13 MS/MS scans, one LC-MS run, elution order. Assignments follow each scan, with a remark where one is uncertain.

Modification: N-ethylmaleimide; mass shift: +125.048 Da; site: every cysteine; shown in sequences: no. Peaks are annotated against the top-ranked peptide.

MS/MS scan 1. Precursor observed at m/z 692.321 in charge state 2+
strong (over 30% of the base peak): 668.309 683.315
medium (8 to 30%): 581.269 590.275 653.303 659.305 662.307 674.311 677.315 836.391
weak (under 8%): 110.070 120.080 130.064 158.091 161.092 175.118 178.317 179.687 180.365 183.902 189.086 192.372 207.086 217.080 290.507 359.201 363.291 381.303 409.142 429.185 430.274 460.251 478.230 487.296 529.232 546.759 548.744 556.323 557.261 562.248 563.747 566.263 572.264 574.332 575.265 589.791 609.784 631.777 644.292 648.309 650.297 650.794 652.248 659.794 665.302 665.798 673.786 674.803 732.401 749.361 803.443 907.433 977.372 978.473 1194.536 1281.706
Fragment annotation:
175.118	y1
359.201	y3
460.251	y4
648.309	y6
749.361	y7
836.391	y8
907.433	y9
978.473	y10
1194.536	y12
189.086	b2
158.091	y1-NH3
529.232	b6-H2O
161.092	a2
Putative peptide: TSTDAASTGMTPSR with an M+1 precursor (good)
Elemental formula: C53H91N17O24S | Backbone bonds with an ion: 9 of 13 | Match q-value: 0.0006 | Measured neutral mass: 1382.627 Da (M+1 peak)

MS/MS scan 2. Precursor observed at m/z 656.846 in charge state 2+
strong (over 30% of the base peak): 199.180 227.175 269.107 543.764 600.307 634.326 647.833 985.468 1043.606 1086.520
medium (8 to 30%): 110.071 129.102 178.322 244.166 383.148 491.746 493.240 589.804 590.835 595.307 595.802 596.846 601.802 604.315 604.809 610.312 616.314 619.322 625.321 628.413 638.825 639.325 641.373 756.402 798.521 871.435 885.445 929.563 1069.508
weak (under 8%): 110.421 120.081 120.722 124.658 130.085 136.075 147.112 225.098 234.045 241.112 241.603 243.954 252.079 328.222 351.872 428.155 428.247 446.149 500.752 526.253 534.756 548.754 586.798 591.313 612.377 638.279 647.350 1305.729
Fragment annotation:
147.112	y1
244.166	y2
428.247	y4
641.373	y6
756.402	y7
871.435	y8
985.468	y9
493.240	y9 2+
1086.520	y10
543.764	y10 2+
600.307	y11 2+
227.175	b2
328.222	b3
885.445	b8
491.746	b9 2+
1069.508	b10
129.102	y1-H2O
130.085	y1-NH3
534.756	y10-H2O 2+
526.253	b10-H2O 2+
199.180	a2
647.833	p-H2O 2+
446.149	int(TNDD)
Putative peptide: LLTNDDGRPSPK (firm)
Elemental formula: C55H93N17O20 | Backbone bonds with an ion: 10 of 11 | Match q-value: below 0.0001 | Measured neutral mass: 1311.677 Da | Cleavage: one end was not made by the enzyme

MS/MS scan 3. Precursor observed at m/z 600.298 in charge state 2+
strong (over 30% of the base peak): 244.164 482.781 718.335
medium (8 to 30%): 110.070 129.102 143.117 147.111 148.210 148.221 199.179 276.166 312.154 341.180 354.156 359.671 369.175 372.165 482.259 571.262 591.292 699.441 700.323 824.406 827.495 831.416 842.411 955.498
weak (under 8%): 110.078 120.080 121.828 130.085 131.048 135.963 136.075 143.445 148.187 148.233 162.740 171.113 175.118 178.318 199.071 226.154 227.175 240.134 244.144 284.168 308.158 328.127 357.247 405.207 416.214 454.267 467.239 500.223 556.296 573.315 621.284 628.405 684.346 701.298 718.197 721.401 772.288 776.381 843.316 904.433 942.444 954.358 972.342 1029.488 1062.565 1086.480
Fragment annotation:
175.118	y1
276.166	y2
405.207	y3
621.284	y5
718.335	y6
359.671	y6 2+
831.416	y7
416.214	y7 2+
942.444	y8
1029.488	y9
171.113	b2
369.175	b4
482.259	b5
700.323	y6-H2O
240.134	b3-H2O
143.117	a2
341.180	a4
454.267	a5
591.292	p-H2O 2+
312.154	int(LSE(-h2o))
Putative peptide: GLSE(-h2o)LPTDETR (fair) / GLS(-h2o)ELPTDETR (speculative)
The fragments leave the site open.
Measured neutral mass: 1198.581 Da

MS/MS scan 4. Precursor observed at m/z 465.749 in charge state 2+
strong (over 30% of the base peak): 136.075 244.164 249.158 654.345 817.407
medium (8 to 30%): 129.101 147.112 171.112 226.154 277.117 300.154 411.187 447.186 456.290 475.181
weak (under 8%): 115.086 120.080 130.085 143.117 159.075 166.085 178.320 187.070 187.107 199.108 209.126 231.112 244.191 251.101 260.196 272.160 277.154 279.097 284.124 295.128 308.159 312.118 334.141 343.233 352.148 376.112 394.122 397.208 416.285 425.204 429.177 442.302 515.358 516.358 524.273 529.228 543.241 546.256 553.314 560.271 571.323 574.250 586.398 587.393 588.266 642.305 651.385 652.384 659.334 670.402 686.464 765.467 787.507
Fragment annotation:
147.112	y1
244.164	y2
343.233	y3
442.302	y4
654.345	y6
817.407	y7
277.154	b2
588.266	b5
129.101	y1-H2O
130.085	y1-NH3
226.154	y2-H2O
249.158	a2
560.271	a5
312.118	int(D(-h2o)DV)
376.112	int(YD(-h2o)D)
411.187	int(D(-h2o)DVV)
475.181	int(YD(-h2o)DV)
136.075	imm. Y
Putative peptide: LYD(-h2o)DVVPK (tentative) / LYDD(-h2o)VVPK (tentative)
The fragments leave the site open.
Measured neutral mass: 929.483 Da

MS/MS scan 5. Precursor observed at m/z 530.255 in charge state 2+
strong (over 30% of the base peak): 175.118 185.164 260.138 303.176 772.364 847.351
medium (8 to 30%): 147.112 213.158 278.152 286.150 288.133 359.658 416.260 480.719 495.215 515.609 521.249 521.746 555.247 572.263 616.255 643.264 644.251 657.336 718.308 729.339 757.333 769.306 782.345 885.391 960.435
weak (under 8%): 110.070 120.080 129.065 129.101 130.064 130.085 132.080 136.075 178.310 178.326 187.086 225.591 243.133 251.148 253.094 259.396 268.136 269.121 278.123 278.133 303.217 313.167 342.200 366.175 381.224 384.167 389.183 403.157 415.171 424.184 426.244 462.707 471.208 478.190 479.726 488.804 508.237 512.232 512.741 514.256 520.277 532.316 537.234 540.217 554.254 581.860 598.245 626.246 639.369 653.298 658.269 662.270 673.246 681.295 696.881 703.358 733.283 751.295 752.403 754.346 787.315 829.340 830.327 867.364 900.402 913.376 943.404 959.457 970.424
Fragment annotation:
175.118	y1
303.176	y2
416.260	y3
555.247	y4
278.123	y4 2+
718.308	y5
359.658	y5 2+
847.351	y6
424.184	y6 2+
960.435	y7
480.719	y7 2+
213.158	b2
342.200	b3
644.251	b5
757.333	b6
885.391	b7
286.150	y2-NH3
537.234	y4-H2O
269.121	y4-H2O 2+
829.340	y6-H2O
830.327	y6-NH3
415.171	y6-H2O 2+
943.404	y7-NH3
626.246	b5-H2O
185.164	a2
616.255	a5
729.339	a6
521.249	p-H2O 2+
521.746	p-NH3 2+
243.133	int(LE)
136.075	imm. Y
Putative peptide: VLEYDLQR plus an aluminium ion in place of three protons (+23.958 Da), site not determined (good)
Measured neutral mass: 1058.495 Da

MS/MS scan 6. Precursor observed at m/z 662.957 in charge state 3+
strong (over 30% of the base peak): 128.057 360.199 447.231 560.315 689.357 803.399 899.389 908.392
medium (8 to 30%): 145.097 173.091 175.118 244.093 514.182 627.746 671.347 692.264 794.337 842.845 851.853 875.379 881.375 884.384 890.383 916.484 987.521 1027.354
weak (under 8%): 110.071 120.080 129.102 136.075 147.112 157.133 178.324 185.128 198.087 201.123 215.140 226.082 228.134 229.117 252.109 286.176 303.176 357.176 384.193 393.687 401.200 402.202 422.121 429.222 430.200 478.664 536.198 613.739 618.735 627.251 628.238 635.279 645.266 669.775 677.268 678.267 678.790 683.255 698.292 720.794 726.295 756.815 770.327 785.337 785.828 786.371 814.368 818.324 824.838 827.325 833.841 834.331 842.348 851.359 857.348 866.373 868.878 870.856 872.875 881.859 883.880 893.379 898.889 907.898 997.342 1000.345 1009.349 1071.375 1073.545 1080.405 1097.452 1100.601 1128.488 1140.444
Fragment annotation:
175.118	y1
303.176	y3
360.199	y4
447.231	y5
560.315	y6
689.357	y7
803.399	y8
402.202	y8 2+
916.484	y9
987.521	y10
1100.601	y11
907.898	y18 2+
173.091	b2
286.176	b3
401.200	b4
1000.345	b10
1071.375	b11
429.222	y5-H2O
430.200	y5-NH3
671.347	y7-H2O
786.371	y8-NH3
393.687	y8-NH3 2+
669.775	y13-NH3 2+
756.815	y15-NH3 2+
842.348	y17-H2O 2+
842.845	y17-NH3 2+
898.889	y18-H2O 2+
145.097	a2
157.133	int(AI-CO)
185.128	int(AI)
201.123	int(LS)
226.082	int(NE-H2O)
228.134	int(LN)
229.117	int(ID)
244.093	int(NE)
357.176	int(LNE)
Putative peptide: TAIDGSSSDLALNELSGGAR with an iron(III) ion in place of three protons (+52.911 Da) (unlocalised) (good)
Measured neutral mass: 1985.849 Da

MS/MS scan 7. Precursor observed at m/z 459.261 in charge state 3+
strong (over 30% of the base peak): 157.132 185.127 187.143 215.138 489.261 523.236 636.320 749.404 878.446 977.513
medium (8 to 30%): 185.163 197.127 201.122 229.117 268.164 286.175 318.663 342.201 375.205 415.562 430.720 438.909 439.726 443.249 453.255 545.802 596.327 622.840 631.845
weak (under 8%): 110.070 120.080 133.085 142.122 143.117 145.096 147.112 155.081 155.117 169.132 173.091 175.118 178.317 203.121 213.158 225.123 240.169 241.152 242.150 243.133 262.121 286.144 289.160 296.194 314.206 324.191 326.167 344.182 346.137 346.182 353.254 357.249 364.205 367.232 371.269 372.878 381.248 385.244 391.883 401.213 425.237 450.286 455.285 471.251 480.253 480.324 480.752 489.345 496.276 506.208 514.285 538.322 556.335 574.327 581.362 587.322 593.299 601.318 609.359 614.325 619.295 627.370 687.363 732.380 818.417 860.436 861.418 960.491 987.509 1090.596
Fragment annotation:
175.118	y1
289.160	y2
523.236	y4
262.121	y4 2+
636.320	y5
318.663	y5 2+
749.404	y6
375.205	y6 2+
878.446	y7
439.726	y7 2+
977.513	y8
489.261	y8 2+
1090.596	y9
545.802	y9 2+
364.205	y9 3+
596.327	y10 2+
631.845	y11 2+
185.127	b2
286.175	b3
627.370	b6
506.208	y4-NH3
619.295	y5-NH3
732.380	y6-NH3
860.436	y7-H2O
861.418	y7-NH3
430.720	y7-H2O 2+
960.491	y8-NH3
480.253	y8-H2O 2+
480.752	y8-NH3 2+
587.322	y10-H2O 2+
622.840	y11-H2O 2+
268.164	b3-H2O
381.248	b4-H2O
609.359	b6-H2O
157.132	a2
453.255	p-H2O 3+
145.096	int(AT-CO)
155.081	int(AT-H2O)
173.091	int(AT)
185.163	int(IV-CO)
187.143	int(TI-CO)
197.127	int(TI-H2O)
201.122	int(VE-CO)
213.158	int(IV)
215.138	int(TI)
225.123	int(EI-H2O)
229.117	int(VE)
243.133	int(EI)
296.194	int(TIV-H2O)
314.206	int(TIV)
324.191	int(IID(-h2o))
342.201	int(IVE)
385.244	int(ATIV)
443.249	int(TIVE)
455.285	int(IVEI)
110.070	imm. H
Putative peptide: LATIVEIID(-h2o)HNR (good)
Elemental formula: C61H102N18O18 | Backbone bonds with an ion: 10 of 11 | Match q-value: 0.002 | Measured neutral mass: 1374.761 Da

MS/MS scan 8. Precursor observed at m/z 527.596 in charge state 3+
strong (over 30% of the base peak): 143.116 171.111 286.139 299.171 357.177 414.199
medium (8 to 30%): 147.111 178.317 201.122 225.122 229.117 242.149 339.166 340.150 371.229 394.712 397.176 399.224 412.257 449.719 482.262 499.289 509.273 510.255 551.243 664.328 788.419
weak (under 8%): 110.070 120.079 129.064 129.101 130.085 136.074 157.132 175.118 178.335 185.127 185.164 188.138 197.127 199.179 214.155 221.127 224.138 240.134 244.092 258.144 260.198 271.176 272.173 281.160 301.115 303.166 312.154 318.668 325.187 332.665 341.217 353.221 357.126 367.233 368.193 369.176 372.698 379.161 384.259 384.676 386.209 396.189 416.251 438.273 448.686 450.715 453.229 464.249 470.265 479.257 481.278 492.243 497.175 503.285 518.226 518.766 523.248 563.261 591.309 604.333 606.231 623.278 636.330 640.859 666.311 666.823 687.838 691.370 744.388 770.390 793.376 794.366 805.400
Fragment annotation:
147.111	y1
260.198	y2
503.285	y5
604.333	y6
691.370	y7
788.419	y8
394.712	y8 2+
171.111	b2
299.171	b3
412.257	b4
551.243	b5
664.328	b6
793.376	b7
130.085	y1-NH3
450.715	y9-NH3 2+
281.160	b3-H2O
143.116	a2
271.176	a3
384.259	a4
523.248	a5
636.330	a6
244.092	int(GDA)
286.139	int(PST)
357.177	int(GDAI)
Putative peptide: GLQIDLEPSTGDAIK with an aluminium ion in place of three protons (+23.958 Da) (unlocalised) (good)
Measured neutral mass: 1579.766 Da

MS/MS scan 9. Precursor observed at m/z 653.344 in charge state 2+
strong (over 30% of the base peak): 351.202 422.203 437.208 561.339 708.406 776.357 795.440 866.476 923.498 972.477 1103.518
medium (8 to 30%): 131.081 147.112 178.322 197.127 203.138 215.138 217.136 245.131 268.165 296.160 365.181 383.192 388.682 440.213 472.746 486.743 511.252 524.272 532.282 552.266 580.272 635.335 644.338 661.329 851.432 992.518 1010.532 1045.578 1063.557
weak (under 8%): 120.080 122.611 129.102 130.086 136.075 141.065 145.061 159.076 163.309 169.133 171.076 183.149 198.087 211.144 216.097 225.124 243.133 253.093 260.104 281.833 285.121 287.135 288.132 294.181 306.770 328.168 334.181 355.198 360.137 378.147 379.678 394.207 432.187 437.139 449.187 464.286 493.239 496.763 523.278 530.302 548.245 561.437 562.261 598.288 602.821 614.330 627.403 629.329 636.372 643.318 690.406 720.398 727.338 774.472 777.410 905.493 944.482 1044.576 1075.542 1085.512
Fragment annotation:
147.112	y1
294.181	y2
351.202	y3
464.286	y4
561.339	y5
708.406	y6
795.440	y7
866.476	y8
923.498	y9
992.518	y10
496.763	y10 2+
1063.557	y11
532.282	y11 2+
243.133	b2
383.192	b4
440.213	b5
511.252	b6
598.288	b7
129.102	y1-H2O
130.086	y1-NH3
905.493	y9-H2O
523.278	y11-H2O 2+
225.124	b2-H2O
296.160	b3-H2O
365.181	b4-H2O
422.203	b5-H2O
493.239	b6-H2O
580.272	b7-H2O
727.338	b8-H2O
215.138	a2
355.198	a4
644.338	p-H2O 2+
131.081	int(AS-CO)
141.065	int(AS(-h2o))
159.076	int(AS)
183.149	int(PI-CO)
198.087	int(AS(-h2o)G)
211.144	int(PI)
216.097	int(GAS)
268.165	int(PIG)
285.121	int(S(-h2o)GAS)
120.080	imm. F
Putative peptide: ELAS(-h2o)GASFPIGFK (good)
Elemental formula: C62H92N14O17 | Backbone bonds with an ion: 11 of 12 | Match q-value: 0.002 | Measured neutral mass: 1304.673 Da

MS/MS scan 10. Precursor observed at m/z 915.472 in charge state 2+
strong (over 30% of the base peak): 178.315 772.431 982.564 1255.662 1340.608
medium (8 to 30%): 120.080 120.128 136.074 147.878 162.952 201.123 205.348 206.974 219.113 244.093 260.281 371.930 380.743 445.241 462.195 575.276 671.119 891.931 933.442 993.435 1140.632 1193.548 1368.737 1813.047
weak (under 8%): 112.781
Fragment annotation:
772.431	y8
982.564	y10
1140.632	y12
1255.662	y13
1368.737	y14
219.113	b2
462.195	b4
575.276	b5
244.093	int(DQ)
120.080	imm. F
Putative peptide: AFDQLN(deam)GTPLGGGIAELR (good)
Elemental formula: C80H128N22O27 | Backbone bonds with an ion: 6 of 17 | Measured neutral mass: 1828.929 Da

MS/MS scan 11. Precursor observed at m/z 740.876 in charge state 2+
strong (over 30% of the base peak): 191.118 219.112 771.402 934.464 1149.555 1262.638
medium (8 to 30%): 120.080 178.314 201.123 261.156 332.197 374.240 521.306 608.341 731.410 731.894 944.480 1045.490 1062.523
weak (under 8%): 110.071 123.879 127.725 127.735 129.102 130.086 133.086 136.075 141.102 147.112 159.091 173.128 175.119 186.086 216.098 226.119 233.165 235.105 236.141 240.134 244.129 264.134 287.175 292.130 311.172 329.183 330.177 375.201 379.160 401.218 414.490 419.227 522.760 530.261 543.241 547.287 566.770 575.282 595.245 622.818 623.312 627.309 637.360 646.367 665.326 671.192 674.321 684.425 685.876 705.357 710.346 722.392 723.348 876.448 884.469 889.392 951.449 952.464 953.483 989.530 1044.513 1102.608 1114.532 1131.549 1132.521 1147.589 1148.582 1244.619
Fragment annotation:
147.112	y1
261.156	y2
374.240	y3
521.306	y4
608.341	y5
771.402	y6
934.464	y7
1062.523	y8
1149.555	y9
575.282	y9 2+
1262.638	y10
705.357	y11 2+
219.112	b2
332.197	b3
419.227	b4
547.287	b5
710.346	b6
129.102	y1-H2O
130.086	y1-NH3
244.129	y2-NH3
1044.513	y8-H2O
1045.490	y8-NH3
522.760	y8-H2O 2+
1131.549	y9-H2O
1132.521	y9-NH3
566.770	y9-NH3 2+
1244.619	y10-H2O
622.818	y10-H2O 2+
623.312	y10-NH3 2+
401.218	b4-H2O
530.261	b5-NH3
191.118	a2
173.128	int(LS-CO)
201.123	int(LS)
216.098	int(SQ)
235.105	int(SF)
264.134	int(QY-CO)
292.130	int(QY)
311.172	int(LSQ-H2O)
329.183	int(LSQ)
375.201	int(FLN)
379.160	int(SQY)
120.080	imm. F
136.075	imm. Y
Putative peptide: AFLSQYYSFLNK (firm)
Elemental formula: C72H101N15O19 | Backbone bonds with an ion: 11 of 11 | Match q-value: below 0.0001 | Measured neutral mass: 1479.737 Da | Cleavage: one end was not made by the enzyme

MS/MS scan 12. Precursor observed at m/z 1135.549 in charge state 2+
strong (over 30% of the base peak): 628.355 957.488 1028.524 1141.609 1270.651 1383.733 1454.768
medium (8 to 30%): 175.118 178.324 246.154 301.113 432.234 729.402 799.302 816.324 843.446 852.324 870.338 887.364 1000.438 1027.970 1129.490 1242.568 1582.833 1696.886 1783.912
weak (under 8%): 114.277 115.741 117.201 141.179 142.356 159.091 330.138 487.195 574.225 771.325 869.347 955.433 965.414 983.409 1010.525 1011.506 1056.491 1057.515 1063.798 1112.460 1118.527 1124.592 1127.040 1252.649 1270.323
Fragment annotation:
175.118	y1
246.154	y2
432.234	y3
628.355	y5
729.402	y6
843.446	y7
957.488	y8
1028.524	y9
1141.609	y10
1270.651	y11
1383.733	y12
1454.768	y13
1582.833	y14
1696.886	y15
1783.912	y16
301.113	b3
487.195	b4
574.225	b5
816.324	b7
887.364	b8
1000.438	b9
1129.490	b10
1242.568	b11
1011.506	y9-NH3
1124.592	y10-NH3
1252.649	y11-H2O
799.302	b7-NH3
869.347	b8-H2O
870.338	b8-NH3
1112.460	b10-NH3
1127.040	p-NH3 2+
330.138	int(SNQ)
159.091	imm. W
Putative peptide: N(deam)GQWSNQALEIANNTPVWAR (good)
Elemental formula: C99H148N30O32 | Backbone bonds with an ion: 16 of 19 | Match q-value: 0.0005 | Measured neutral mass: 2269.083 Da

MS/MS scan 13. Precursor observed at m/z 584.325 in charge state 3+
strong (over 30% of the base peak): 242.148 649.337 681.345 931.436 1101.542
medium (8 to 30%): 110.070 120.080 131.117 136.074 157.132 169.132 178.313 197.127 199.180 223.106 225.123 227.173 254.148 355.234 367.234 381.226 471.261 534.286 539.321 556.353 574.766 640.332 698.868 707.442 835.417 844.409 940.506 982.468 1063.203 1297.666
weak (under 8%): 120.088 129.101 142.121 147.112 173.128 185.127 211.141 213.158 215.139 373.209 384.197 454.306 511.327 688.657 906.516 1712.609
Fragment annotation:
147.112	y1
381.226	y3
534.286	y4
681.345	y5
844.409	y6
931.436	y7
1101.542	y9
1297.666	y11
649.337	y11 2+
698.868	y12 2+
242.148	b2
355.234	b3
454.306	b4
707.442	b7
129.101	y1-H2O
640.332	y11-H2O 2+
225.123	b2-NH3
169.132	int(VP-CO)
197.127	int(VP)
213.158	int(IV)
254.148	int(PVG)
367.234	int(PVGL)
110.070	imm. H
120.080	imm. F
136.074	imm. Y
Putative peptide: LQIVPVGLSYFH(ox)PHK (fair)
Measured neutral mass: 1749.953 Da

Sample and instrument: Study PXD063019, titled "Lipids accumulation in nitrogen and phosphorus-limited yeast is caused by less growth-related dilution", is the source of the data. The study covers Yarrowia lipolytica and Rhodotorula toruloides. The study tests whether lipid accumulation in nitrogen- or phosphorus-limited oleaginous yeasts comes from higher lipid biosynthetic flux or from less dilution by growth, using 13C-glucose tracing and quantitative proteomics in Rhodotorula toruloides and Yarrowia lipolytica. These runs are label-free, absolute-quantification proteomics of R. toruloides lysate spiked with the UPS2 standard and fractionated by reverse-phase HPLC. Sample conditions: strain: IFO0880; material: cells; method: label-free data-dependent acquisition, Orbitrap Fusion Lumos. Protease: trypsin. Acquired with HCD fragmentation.